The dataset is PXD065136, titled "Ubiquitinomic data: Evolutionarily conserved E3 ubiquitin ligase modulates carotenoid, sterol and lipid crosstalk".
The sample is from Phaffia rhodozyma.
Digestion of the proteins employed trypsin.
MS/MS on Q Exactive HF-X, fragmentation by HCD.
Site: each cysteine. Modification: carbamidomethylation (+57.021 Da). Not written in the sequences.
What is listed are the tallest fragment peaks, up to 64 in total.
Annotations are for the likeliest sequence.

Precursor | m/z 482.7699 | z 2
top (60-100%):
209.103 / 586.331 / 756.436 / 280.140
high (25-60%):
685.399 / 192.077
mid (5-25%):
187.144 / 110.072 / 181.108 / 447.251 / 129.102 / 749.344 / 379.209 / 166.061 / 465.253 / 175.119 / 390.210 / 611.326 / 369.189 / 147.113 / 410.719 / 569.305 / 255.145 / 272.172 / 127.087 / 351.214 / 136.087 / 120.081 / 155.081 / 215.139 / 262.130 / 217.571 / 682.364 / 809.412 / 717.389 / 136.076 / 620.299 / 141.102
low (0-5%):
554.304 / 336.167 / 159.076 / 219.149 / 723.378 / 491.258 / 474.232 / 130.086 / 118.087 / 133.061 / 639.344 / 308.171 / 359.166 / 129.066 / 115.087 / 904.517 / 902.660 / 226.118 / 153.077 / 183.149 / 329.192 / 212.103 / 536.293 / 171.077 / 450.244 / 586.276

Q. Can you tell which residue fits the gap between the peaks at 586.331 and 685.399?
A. Measured gap 99.068 versus residue mass 99.068: a match to valine (V).

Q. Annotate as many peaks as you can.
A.
mz,ion
175.119,y_1 +R
586.331,y_5
685.399,y_6 +V
756.436,y_7 +A
447.251,y_8^2 +H
209.103,b_2 +AH
280.140,b_3 +A
379.209,b_4 +V
359.166,y_3-17
569.305,y_5-17
262.130,b_3-18
181.108,a_2
351.214,a_4
308.171,internal-HAV
110.072,immonium H

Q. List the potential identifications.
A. AHAVPINSR (99%)

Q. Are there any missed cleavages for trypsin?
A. Zero missed sites.

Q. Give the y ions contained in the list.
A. y1, y5, y6, y7 and y8.

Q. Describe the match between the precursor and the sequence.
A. With a calculated m/z of 482.7698, the error comes to +0.2 ppm.